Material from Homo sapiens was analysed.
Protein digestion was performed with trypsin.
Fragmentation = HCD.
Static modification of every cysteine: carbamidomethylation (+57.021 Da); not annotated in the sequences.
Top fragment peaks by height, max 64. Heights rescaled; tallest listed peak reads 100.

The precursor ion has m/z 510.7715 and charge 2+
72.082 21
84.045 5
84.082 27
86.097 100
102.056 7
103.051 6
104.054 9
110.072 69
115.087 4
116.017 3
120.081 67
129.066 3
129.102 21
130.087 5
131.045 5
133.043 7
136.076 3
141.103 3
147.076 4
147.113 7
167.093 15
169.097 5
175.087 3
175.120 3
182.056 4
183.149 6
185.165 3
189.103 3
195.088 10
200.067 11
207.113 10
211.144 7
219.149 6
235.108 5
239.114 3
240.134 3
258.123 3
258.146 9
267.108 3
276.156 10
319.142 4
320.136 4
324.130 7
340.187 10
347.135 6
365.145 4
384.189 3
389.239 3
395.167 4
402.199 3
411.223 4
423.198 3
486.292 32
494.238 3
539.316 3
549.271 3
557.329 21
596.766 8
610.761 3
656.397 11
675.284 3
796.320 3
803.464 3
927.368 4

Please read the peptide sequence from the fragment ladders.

Precursor m/z 510.7715 at 2+ works out to 1019.528 Da neutral mass.

The y ions, taken from the C-terminus, build up from water plus a proton (19.018):
y1 147.113: +128.095 = K
y2 276.156: +129.043 = E
y3 389.239: +113.083 = L/I
y4 486.292: +97.053 = P
y5 557.329: +71.037 = A
y6 656.397: +99.068 = V
y7 803.464: +147.067 = F
Subtracting the last y ion from MH+: 217.07 = a gap that fits C(+57.02) + G (order open)

The b series goes from the N-terminus, and its starting value is a proton (1.007):
b1 131.045: +130.038 = S with the terminal +43.01
b3 365.145: +234.100 = a gap that fits A + Y, or F + S, or H + P (order open)

b 131.045 plus y 803.464 differs from the neutral mass plus two protons by 87.03 = S

Sequence matched: (carb)-SSFVAPLEK (theoretical mass 1019.529 Da). Telling L from I takes more than these masses.

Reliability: high, 99%
Assigned peaks: immonium V 72.082 | immonium E-H2O 84.045 | immonium K-NH3 84.082 | immonium L/I 86.097 | immonium E 102.056 | a1 103.051 | immonium F 120.081 | y1-H2O 129.102 | y1-NH3 130.087 | b1 131.045 | AP-CO internal 141.103 | y1 147.113 | AP internal 169.097 | PL-CO internal 183.149 | b2-H2O 200.067 | SF-CO internal 207.113 | PL internal 211.144 | SF internal 235.108 | y2-H2O 258.146 | y2 276.156 | PLE internal 340.187 | b3-H2O 347.135 | b3 365.145 | y3 389.239 | APLE internal 411.223 | y4 486.292 | y5-H2O 539.316 | y5 557.329 | y6 656.397 | y7 803.464